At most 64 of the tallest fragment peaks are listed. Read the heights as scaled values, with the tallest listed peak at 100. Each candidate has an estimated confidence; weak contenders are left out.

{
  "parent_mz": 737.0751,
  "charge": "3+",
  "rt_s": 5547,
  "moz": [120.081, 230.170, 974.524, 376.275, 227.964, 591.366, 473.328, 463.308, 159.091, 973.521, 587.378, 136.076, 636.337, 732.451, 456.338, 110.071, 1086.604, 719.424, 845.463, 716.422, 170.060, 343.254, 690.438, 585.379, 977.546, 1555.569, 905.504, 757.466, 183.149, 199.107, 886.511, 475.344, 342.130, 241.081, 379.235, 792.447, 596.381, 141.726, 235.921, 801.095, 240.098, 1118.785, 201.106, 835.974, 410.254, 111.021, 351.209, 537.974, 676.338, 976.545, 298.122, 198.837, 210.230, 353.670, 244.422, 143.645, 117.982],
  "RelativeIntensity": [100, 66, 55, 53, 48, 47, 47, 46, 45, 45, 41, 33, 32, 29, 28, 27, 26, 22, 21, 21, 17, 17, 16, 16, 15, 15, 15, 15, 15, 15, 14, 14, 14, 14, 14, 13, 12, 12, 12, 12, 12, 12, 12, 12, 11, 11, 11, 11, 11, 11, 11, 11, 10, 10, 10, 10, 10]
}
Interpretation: [TMT6plex]-LLMEEQLFAWQQSK[TMT6plex]
ID confidence: 0.99
Other contenders: n/a
Calculated mass: 2208.2019 Da
Precursor error: +0.7 ppm
Bonds covered: 13 of 13
From protein: Nuclear pore complex protein Nup98-Nup96 (Nup98-96, Q9VCH5)
Position in protein: 1523-1536
Species: Drosophila melanogaster
Fragment matches: imm. F 120.081, imm. W 159.091, cleaved tag 230.170, b1 343.254, y4-H2O 2+ 351.209, y1 376.275, b2 456.338, y2 463.308, b3 587.378, y3 591.366, b4 716.422, y4 719.424, b5 845.463, y5 905.504, b6 973.521, b6 isotope 974.524, y6 976.545, b7 1086.604

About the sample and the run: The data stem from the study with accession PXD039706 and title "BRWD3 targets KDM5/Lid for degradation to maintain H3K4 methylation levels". The sample analysed here came from Drosophila melanogaster. enzyme=trypsin. Fragment spectra were generated by HCD and measured on Orbitrap Fusion.